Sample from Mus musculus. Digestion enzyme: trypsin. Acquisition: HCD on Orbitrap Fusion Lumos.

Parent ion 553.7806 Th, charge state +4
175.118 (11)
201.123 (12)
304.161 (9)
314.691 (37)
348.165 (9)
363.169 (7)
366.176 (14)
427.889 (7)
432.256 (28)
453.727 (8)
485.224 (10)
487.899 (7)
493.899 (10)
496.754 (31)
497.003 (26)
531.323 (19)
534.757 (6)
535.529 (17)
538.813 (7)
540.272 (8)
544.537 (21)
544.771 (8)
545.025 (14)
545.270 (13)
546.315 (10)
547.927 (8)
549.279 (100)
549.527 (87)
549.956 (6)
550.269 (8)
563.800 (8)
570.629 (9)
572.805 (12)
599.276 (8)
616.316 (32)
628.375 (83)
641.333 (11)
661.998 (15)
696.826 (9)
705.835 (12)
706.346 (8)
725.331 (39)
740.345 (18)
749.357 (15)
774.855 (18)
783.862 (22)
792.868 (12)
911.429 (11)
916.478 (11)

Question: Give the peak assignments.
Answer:
175.12	y1
201.12	a2
304.16	y2
314.69	y5(2+)
348.17	b3-H2O
366.18	b3
427.89	y11(3+)
432.26	y3
485.22	b4-H2O
496.75	y16(4+)
497.00	y16(4+) 13C
531.32	y4
534.76	b8(2+)
549.28	precursor-H2O(4+)
549.53	precursor-NH3(4+)
563.80	y10-H2O(2+)
570.63	y14(3+)
572.81	y10(2+)
599.28	b9(2+)
616.32	y15(3+)
628.38	y5
641.33	y11(2+)
662.00	y16(3+)
696.83	b11-H2O(2+)
705.84	b11(2+)
740.35	b12-H2O(2+)
749.36	b12(2+)
783.86	b13-H2O(2+)
792.87	b13(2+)
916.48	y8

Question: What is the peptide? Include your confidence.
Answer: EVHHKNWHEVNSSPVKER
Reliability: 0.99